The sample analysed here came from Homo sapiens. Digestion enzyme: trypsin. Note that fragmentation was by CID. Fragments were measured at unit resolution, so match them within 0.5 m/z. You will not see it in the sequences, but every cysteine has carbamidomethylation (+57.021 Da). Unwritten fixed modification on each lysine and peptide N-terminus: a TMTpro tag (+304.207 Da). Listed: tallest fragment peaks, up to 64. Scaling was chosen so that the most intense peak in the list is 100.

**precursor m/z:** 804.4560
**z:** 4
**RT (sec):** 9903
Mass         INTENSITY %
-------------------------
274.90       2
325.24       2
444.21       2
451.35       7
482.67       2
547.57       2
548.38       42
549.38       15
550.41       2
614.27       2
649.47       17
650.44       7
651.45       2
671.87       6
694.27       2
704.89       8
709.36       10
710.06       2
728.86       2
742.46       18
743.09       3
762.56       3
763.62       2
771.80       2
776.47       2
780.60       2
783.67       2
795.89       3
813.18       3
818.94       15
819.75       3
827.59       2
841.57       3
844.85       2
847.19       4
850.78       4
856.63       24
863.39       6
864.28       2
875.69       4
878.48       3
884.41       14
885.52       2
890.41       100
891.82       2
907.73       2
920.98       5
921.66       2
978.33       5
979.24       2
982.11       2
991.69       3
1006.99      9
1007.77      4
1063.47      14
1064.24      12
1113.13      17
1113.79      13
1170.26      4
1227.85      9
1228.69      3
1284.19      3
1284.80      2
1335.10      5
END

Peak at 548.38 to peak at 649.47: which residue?
The gap comes to 101.09. The residue that fits is threonine (T), residue mass 101.05.

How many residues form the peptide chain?
The peptide has 20 residues.

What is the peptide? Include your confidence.
#1 KLIDSLEWMDDGLVNDITPK (prob. 99%)

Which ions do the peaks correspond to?
274.90 y2++, 451.35 y1, 548.38 y2, 549.38 y2 isotope, 649.47 y3, 650.44 y3 isotope, 704.89 b7++, 762.56 y4, 763.62 y4 isotope, 850.78 b2, 978.33 b11++, 991.69 y6, 1006.99 b12++, 1063.47 b13++

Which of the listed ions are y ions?
y1, y2, y3, y4 and y6.

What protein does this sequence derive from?
Fatty acyl-CoA reductase 1 (FAR1, Q8WVX9), residues 176 to 195.

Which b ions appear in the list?
b2, b7, b11, b12 and b13.